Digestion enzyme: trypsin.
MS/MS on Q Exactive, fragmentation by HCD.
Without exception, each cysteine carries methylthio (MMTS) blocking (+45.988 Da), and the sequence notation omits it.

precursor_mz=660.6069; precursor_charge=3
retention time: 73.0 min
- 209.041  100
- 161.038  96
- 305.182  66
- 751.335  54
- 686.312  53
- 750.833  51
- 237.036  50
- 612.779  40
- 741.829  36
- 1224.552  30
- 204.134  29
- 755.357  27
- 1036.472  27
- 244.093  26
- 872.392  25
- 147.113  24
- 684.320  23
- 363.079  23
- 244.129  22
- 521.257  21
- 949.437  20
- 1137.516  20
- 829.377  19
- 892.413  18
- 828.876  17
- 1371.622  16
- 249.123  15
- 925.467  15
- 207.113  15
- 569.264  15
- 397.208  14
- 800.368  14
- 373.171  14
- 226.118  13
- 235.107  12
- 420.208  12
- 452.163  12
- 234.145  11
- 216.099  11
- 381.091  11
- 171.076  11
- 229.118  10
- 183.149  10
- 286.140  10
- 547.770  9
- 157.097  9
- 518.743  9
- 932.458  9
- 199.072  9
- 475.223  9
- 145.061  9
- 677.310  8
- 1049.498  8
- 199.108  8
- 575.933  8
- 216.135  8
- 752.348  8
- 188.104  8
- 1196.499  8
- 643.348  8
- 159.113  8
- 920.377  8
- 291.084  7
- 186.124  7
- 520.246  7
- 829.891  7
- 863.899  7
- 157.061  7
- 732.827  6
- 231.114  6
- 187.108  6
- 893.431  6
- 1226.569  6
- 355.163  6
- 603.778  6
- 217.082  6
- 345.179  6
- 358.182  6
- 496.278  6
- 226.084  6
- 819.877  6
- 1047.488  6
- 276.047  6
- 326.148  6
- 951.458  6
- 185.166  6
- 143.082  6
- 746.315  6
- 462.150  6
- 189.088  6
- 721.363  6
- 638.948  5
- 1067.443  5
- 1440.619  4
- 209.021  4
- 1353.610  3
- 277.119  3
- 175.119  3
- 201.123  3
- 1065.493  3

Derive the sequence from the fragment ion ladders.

The neutral mass calculated from the precursor m/z 660.6069 and charge 3+ is 1978.799 Da.

y series, read from the C-terminus, starting from water plus a proton (19.018):
y1 147.113: +128.095 = K
y2 204.134: +57.021 = G
y3 305.182: +101.048 = T
y4 420.208: +115.026 = D
y5 521.257: +101.049 = T
y6 684.320: +163.063 = Y
y7 755.357: +71.037 = A
y8 892.413: +137.056 = H
y9 949.437: +57.024 = G
y10 1036.472: +87.035 = S
y11 1137.516: +101.044 = T
y12 1224.552: +87.036 = S
y13 1371.622: +147.070 = F
Last y ion to MH+: 608.18 = a gap, not read here

Stepping through the b ions from the N-terminus, beginning from a proton (1.007):
b2 237.036: +236.029 = tentatively C(+45.99) + S, order unknown
b4 381.091: +144.055 = tentatively G + S, order unknown

Joining the ladders at b 381.091 and y 1371.622: 228.10 = tentatively D + L/I, or E + V, or M + P, or N + N, order unknown

The steps fix <gap 236.029><gap 144.055><gap 228.10>FSTSGHAYTDTGK, where a mass stands for residues that they leave open.

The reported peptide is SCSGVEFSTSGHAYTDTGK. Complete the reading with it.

SC[+45.9877] weighs 236.029, for the gap of 236.029.
SG weighs 144.053, for the gap of 144.055.
VE weighs 228.111, for the gap of 228.10.
The whole peptide comes to 1978.804 Da, against 1978.799 measured.

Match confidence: 99%
Fragment annotation: 147.113 = y1, 204.134 = y2, 305.182 = y3, 420.208 = y4, 521.257 = y5, 684.320 = y6, 755.357 = y7, 892.413 = y8, 949.437 = y9, 475.223 = y9++, 1036.472 = y10, 518.743 = y10++, 1137.516 = y11, 569.264 = y11++, 1224.552 = y12, 612.779 = y12++, 1371.622 = y13, 686.312 = y13++, 750.833 = y14++, 800.368 = y15++, 828.876 = y16++, 872.392 = y17++, 237.036 = b2, 381.091 = b4, 186.124 = y2-H2O, 187.108 = y2-NH3, 603.778 = y12-H2O++, 1353.610 = y13-H2O, 677.310 = y13-H2O++, 741.829 = y14-H2O++, 819.877 = y16-H2O++, 363.079 = b4-H2O, 462.150 = b5-H2O, 209.041 = a2, 145.061 = internal-SG, 157.097 = internal-GV, 171.076 = internal-ST-H2O, 189.088 = internal-ST, 199.072 = internal-TD-H2O, 201.123 = internal-VE-CO, 207.113 = internal-FS-CO, 217.082 = internal-TD, 226.118 = internal-SGV-H2O, 229.118 = internal-VE, 235.107 = internal-FS, 244.129 = internal-SGV, 249.123 = internal-EF-CO, 277.119 = internal-EF, 286.140 = internal-GVE, 373.171 = internal-SGVE, 751.335 = y14++ M+1, 829.377 = y16++ M+1